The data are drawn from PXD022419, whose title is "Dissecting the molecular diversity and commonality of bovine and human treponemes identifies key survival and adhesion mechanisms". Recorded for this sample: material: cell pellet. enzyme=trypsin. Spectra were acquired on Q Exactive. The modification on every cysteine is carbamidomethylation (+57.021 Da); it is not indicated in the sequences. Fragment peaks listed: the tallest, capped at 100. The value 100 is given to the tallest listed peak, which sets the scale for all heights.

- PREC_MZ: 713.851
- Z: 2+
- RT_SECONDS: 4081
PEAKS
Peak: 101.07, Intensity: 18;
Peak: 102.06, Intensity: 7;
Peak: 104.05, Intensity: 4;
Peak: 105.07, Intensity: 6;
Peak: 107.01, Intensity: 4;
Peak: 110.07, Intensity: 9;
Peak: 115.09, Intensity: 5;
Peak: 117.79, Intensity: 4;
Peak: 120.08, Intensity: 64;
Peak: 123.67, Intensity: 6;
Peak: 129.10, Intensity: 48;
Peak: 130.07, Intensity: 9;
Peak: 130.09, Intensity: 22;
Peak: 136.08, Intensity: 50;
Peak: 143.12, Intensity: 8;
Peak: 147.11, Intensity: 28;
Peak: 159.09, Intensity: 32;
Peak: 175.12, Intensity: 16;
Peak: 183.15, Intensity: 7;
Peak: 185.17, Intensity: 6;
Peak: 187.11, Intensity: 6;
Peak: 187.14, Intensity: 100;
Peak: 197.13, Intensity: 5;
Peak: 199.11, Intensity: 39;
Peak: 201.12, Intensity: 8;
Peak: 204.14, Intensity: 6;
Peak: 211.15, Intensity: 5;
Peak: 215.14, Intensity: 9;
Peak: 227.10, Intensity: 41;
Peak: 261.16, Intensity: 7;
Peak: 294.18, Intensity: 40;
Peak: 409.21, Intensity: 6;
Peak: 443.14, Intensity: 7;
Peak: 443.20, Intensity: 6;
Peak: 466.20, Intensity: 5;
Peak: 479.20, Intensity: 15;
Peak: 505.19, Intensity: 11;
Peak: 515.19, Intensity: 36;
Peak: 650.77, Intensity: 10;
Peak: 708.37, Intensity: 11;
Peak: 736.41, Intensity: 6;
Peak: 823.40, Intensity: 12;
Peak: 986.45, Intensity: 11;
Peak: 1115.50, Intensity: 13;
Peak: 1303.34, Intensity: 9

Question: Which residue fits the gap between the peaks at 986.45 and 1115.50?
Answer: They sit 129.05 apart, and that matches glutamate (E) (residue mass 129.04).

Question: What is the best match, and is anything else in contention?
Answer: TLPEYDLWDFK - near certain

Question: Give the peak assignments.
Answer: 187.14 (a2) | 120.08 (F immonium) | 136.08 (Y immonium) | 129.10 (y1-H2O) | 227.10 (PE internal) | 294.18 (y2) | 199.11 (PE-CO internal) | 159.09 (W immonium) | 147.11 (y1) | 130.09 (y1-NH3) | 1115.50 (y8) | 823.40 (y6) | 708.37 (y5) | 505.19 (PEYD internal) | 986.45 (y7) | 215.14 (b2) | 102.06 (E immonium) | 183.15 (LP-CO internal) | 409.21 (y3) | 197.13 (b2-H2O) | 211.15 (LP internal)

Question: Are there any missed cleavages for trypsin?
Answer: No.

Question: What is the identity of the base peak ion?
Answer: The peak at m/z 187.14 is a2: the first 2 residues (TL), charge 1+, minus CO.

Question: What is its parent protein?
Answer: Uncharacterized protein (FUT82_01835, A0AAE6IRI0, Treponema phagedenis), residues 128 to 138 (other genes whose proteins hold it: 1).

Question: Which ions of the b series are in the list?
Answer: b2.